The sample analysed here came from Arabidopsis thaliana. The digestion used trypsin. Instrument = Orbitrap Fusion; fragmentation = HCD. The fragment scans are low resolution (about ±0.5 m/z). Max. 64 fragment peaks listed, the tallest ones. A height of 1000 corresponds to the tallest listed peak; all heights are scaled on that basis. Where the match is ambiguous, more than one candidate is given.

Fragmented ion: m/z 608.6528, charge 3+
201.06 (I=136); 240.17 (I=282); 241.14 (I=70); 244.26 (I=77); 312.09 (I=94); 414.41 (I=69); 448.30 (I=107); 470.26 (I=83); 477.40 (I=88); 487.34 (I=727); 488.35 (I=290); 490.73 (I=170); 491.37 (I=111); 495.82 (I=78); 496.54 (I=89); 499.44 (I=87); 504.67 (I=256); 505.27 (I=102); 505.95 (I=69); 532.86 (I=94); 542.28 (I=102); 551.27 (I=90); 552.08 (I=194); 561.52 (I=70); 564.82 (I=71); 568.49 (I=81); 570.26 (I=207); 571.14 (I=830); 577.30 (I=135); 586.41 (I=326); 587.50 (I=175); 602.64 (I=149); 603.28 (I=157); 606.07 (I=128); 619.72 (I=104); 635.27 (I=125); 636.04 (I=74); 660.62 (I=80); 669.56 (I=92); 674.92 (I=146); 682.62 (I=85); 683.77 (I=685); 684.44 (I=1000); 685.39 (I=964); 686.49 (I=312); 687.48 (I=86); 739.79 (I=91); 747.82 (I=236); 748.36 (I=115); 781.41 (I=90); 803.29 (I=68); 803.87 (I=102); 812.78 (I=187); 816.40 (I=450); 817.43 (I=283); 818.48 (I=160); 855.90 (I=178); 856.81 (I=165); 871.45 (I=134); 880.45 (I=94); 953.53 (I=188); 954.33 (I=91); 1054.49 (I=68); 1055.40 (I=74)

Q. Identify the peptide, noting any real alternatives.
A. LSEKPSQTHMVVPSQR (almost certain, 99%)

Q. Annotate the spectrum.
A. b2 (201.06), y4²⁺ (244.26), y4-NH3 (470.26), y8²⁺ (477.40), y4 (487.34), y4 M+1 (488.35), b9-H2O²⁺ (495.82), y14³⁺ (542.28), b10-H2O²⁺ (561.52), b10²⁺ (570.26), y15³⁺ (571.14), y5 (586.41), precursor-H2O³⁺ (602.64), y11²⁺ (635.27), b12²⁺ (669.56), y12²⁺ (683.77), y6 (685.39), y6 M+1 (686.49), y13²⁺ (747.82), y14²⁺ (812.78), y7 (816.40), y7 M+1 (817.43), y15²⁺ (855.90), b8 (871.45), y8 (953.53), y9 (1054.49)

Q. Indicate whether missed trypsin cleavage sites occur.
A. No site was missed.

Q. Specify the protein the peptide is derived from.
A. Trifunctional UDP-glucose 4,6-dehydratase/UDP-4-keto-6-deoxy-D-glucose 3,5-epimerase/UDP-4-keto-L-rhamnose-reductase RHM1 (RHM1, Q9SYM5), residues 360 to 375.

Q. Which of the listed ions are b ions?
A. b2, b8, b10 and b12.

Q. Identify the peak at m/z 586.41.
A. m/z 586.41 = y5; the last 5 residues (VPSQR), charge 1+.